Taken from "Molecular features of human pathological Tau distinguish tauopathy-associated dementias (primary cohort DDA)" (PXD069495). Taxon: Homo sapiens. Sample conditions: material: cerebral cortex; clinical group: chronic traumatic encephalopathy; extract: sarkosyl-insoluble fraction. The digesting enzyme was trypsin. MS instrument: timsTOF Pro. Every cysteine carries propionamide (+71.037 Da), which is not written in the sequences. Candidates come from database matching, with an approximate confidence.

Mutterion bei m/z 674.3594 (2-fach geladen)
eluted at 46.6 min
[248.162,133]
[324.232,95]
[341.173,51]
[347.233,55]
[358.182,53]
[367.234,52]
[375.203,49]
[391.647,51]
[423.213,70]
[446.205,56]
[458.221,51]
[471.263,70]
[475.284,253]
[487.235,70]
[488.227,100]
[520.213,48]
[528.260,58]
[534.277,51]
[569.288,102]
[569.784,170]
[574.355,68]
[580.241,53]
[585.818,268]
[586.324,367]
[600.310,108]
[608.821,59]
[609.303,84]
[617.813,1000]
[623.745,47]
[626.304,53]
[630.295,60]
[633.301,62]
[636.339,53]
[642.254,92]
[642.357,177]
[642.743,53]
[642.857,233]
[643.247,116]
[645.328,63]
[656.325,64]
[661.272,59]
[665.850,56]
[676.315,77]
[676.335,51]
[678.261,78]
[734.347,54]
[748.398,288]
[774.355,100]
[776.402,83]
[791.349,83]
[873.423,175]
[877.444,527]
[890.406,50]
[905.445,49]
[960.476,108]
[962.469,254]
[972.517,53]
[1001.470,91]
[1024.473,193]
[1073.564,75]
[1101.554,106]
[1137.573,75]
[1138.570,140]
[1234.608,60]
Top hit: LPLM(+15.99)ECVQVTK
Probability correct: 0.99
Runners-up: n/a
Mass error: +7.7 ppm; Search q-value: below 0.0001; Organism: Homo sapiens; Precursor neutral mass: 1346.704 Da
Peak annotations: 248.16 (y2), 324.23 (b3), 347.23 (y3), 358.18 (internal-PLM(+15.99)), 471.26 (b4), 475.28 (y4), 569.29 (y9++), 574.36 (y5), 585.82 (y10-CH4SO++), 586.32 (y10-CH4SO++ 13C), 600.31 (b5), 609.30 (y10-NH3++), 617.81 (y10++), 642.36 (precursor-CH4SO++), 642.86 (precursor-CH4SO++ 13C), 661.27 (internal-PLM(+15.99)EC), 665.85 (precursor-NH3++), 748.40 (y6), 774.36 (b6), 873.42 (b7), 877.44 (y7), 1001.47 (b8), 1024.47 (y8), 1073.56 (y9-CH4SO), 1137.57 (y9), 1234.61 (y10)